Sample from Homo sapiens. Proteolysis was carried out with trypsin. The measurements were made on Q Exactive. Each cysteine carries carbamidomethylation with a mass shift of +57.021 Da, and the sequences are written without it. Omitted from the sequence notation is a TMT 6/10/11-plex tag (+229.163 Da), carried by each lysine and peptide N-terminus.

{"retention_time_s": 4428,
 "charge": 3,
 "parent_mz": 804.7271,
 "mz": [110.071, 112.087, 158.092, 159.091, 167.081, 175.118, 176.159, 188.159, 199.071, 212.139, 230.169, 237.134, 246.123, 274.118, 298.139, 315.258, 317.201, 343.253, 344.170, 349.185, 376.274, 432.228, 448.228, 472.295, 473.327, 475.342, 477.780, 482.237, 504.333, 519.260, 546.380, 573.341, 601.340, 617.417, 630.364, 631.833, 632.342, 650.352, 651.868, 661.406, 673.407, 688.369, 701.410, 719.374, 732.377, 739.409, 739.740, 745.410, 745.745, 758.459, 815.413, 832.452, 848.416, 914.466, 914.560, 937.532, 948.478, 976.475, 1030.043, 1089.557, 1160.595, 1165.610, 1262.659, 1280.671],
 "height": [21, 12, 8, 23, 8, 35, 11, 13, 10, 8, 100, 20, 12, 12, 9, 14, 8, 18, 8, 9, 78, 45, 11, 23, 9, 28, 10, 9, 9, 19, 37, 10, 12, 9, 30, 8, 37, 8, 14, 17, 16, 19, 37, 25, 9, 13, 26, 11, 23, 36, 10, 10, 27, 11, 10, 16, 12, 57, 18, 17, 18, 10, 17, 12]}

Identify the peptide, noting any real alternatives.
LETGAPRPPAT[Phospho]VT[Phospho]NAVSWR 0.99

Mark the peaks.
175.118,y1+
448.228,y3+
732.377,y6+
343.253,b1+
472.295,b2+
573.341,b3+
630.364,b4+
477.780,b7++
158.092,y1-NH3+
344.170,y2-NH3+
815.413,y7-H3PO4+
937.532,b7-NH3+
601.340,b10-H2O++
651.868,b11-H3PO4++
315.258,a1+
112.087,imm. R-NH3
159.091,imm. W
230.169,whole tag

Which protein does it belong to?
AP-1 complex subunit mu-1 (AP1M1, Q9BXS5), residues 142 to 160.

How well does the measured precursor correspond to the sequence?
The calculated m/z equals 804.7274; accordingly, the error equals -0.3 ppm.

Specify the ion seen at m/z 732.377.
The peak at m/z 732.377 is the ion y6+, which here means the last 6 residues (NAVSWR), charge 1+.